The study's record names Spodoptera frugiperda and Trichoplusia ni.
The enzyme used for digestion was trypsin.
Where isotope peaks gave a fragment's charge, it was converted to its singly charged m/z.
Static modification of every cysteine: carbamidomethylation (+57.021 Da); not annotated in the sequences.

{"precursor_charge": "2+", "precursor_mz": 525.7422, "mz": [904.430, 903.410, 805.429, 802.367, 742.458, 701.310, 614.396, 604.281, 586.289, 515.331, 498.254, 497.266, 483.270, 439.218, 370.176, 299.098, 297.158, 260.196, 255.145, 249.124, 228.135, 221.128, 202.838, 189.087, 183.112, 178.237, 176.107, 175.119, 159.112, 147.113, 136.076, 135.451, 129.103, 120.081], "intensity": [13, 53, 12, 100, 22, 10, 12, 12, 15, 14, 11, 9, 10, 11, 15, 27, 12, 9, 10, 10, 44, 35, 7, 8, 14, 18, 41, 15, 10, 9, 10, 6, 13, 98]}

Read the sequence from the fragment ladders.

Converting the precursor at m/z 525.7422 (2+) to neutral mass gives 1049.470 Da.

y ladder, starting at 19.018 for water plus a proton, read from the C-terminus:
y1 147.113: +128.095 = K
y3 439.218: +292.105 = a mass that would fit E + Y
y4 586.289: +147.071 = F
y5 701.310: +115.021 = D
y6 802.367: +101.057 = T
y7 903.410: +101.043 = T
Between the last y ion and the whole peptide (MH+): 147.07 = F

What the steps support is FTTDF<292.105>K; they leave the rest open.

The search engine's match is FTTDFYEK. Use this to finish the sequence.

- YE: calculated 292.106, observed 292.105
Whole peptide: calculated 1049.471 Da, measured 1049.470.

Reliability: 0.99
Peak identities: F immonium (120.081), y1-H2O (129.103), Y immonium (136.076), y1 (147.113), a2 (221.128), b2 (249.124), y3 (439.218), y4 (586.289), y5 (701.310), y6 (802.367), y7 (903.410)